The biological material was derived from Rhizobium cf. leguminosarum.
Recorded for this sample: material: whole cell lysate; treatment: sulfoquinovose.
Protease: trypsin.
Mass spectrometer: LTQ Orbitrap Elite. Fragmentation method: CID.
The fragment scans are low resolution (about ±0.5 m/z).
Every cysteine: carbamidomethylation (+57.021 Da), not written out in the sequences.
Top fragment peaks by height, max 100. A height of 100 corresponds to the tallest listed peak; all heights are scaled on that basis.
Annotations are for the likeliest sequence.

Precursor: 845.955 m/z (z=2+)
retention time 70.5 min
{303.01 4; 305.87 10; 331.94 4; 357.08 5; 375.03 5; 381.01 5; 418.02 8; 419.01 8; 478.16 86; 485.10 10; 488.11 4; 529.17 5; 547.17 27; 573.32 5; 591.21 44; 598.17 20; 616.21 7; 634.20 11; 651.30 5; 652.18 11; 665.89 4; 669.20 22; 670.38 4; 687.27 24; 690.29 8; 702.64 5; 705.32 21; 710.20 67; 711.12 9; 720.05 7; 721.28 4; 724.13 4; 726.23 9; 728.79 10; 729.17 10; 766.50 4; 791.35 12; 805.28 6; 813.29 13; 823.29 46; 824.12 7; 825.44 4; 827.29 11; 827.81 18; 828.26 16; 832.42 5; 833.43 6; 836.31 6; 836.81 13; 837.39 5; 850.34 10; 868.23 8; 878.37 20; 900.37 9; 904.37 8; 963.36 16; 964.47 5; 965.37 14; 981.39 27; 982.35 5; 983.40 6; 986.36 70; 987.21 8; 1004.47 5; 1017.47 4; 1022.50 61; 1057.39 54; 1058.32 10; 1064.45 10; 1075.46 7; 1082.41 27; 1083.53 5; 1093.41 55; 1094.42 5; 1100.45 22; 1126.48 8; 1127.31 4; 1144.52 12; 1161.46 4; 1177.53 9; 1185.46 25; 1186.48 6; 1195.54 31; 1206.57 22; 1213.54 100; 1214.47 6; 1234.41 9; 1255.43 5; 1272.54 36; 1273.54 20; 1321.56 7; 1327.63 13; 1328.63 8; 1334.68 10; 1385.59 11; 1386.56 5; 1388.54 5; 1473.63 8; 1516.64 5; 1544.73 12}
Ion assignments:
- y3, 381.01
- y4, 478.16
- y5, 591.21
- y6, 690.29
- y7, 791.35
- y8, 878.37
- y9, 965.37
- y10, 1022.50
- y11, 1093.41
- y11++, 547.17
- y12, 1206.57
- y13, 1334.68
- b3, 357.08
- b4, 485.10
- b5, 598.17
- b6, 669.20
- b7, 726.23
- b8, 813.29
- b9, 900.37
- b11, 1100.45
- b12, 1213.54
- b14, 1473.63
- b15, 1544.73
- y5-H2O, 573.32
- y10-H2O, 1004.47
- y11-H2O, 1075.46
- b6-H2O, 651.30
- b6-NH3, 652.18
- b10-H2O, 983.40
- b11-H2O, 1082.41
- b12-H2O, 1195.54
- prec-H2O++, 836.81
- b6 iso1, 670.38
- y11 iso1, 1094.42
- b12 iso1, 1214.47
Possible sequences:
  DQIQIAGSSTVLPYAK: firm, 99%
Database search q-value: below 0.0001
Protein: Phosphonate ABC transporter substrate-binding protein (HLI17_33570, A0A7Y2RC40)
Residues: 25-40
Precursor neutral mass: 1689.895 Da